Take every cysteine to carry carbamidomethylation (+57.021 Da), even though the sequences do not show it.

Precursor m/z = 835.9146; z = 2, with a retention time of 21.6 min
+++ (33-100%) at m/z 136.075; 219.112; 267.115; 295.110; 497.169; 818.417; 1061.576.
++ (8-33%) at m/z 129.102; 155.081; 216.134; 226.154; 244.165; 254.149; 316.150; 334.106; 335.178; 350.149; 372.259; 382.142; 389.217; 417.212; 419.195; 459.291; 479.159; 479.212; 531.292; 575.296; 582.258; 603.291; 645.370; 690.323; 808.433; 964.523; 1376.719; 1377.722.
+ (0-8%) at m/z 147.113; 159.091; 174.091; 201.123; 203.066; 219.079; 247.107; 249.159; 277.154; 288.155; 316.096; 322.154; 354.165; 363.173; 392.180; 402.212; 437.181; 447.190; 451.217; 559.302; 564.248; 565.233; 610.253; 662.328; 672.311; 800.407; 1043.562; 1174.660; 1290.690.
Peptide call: YMSDIPGVYWSKPK 99%
Mods: none
Molecular formula: C79H115N17O21S
Monoisotopic mass: 1669.8174 Da
Mass error: -1.7 ppm
Share of listed intensity explained: 75%
Bond coverage: 11 of 13
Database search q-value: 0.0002
Observed mass: 1669.815 Da
Order not fixed by the main ion series: Y1-M2, G7-V8
Peak annotations:
y9 1061.576
a2 267.115
b2 295.110
b4 497.169
imm(Y) 136.075
y2 244.165
int(MSD) 334.106
y12 M+1 1377.722
int(PGV) 254.149
int(SDI) 316.150
y1-H2O 129.102
int(PGVY) 417.212
a5 582.258
y9²⁺ 531.292
int(PGVYW) 603.291
y12 1376.719
int(PGVYWS) 690.323
int(SK) 216.134
y6 808.433
y2-H2O 226.154
y4 459.291
y5 645.370
b4-H2O 479.159
int(PG) 155.081
b3 382.142
y3 372.259
y8 964.523
int(YW) 350.149
int(SD) 203.066
y10 1174.660
int(WSK) 402.212
int(MSDI) 447.190
int(MSD-H2O) 316.096
imm(W) 159.091
int(YWS) 437.181
y1 147.113
int(MS) 219.079
b5 610.253
y9-H2O 1043.562
int(YW-CO) 322.154

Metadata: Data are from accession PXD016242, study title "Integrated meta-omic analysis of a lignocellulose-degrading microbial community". Sample conditions: organism: SEM1b microbial consortium (Ruminiclostridium thermocellum, Coprothermobacter proteolyticus, Methanothermobacter thermautotrophicus and others); material: cells from culture; medium: spruce cellulose medium; time: 18 h. Protease: trypsin. These are HCD spectra acquired on Q Exactive.